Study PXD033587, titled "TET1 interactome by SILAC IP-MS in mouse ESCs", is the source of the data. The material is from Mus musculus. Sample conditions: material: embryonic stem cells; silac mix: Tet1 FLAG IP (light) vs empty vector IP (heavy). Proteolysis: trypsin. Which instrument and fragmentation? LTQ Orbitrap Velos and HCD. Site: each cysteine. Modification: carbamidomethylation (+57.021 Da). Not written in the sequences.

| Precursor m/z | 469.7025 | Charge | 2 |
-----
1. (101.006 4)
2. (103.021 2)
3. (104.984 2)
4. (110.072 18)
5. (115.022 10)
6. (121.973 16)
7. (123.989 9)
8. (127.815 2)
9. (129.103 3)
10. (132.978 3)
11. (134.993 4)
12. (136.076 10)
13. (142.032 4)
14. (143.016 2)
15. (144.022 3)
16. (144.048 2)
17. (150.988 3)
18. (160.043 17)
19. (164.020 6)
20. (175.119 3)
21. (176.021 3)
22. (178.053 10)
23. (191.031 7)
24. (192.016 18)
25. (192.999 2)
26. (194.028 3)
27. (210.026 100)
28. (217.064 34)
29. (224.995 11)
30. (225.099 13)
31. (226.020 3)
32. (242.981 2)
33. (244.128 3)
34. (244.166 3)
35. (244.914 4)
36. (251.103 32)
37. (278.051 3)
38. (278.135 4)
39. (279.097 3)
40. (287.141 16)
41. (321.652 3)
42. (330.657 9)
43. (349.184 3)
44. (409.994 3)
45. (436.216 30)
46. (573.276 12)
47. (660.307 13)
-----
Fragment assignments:
- 251.103: a2
- 436.216: y4
- 110.072: imm(H)
- 287.141: y5(2+)
- 660.307: y6
- 573.276: y5
- 136.076: imm(Y)
- 330.657: y6(2+)
- 278.135: y5-H2O(2+)
- 349.184: y3
- 175.119: y1
- 279.097: b2
- 321.652: y6-H2O(2+)
Best candidate: DYSHSSSR, probability 99%
Mods: none
Molecular formula: C37H55N13O16
Calculated mass: 937.3890 Da
Precursor error: +1.6 ppm
Intensity explained: 33%
Bonds covered: 5 of 7
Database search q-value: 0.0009
Precursor neutral mass: 937.390 Da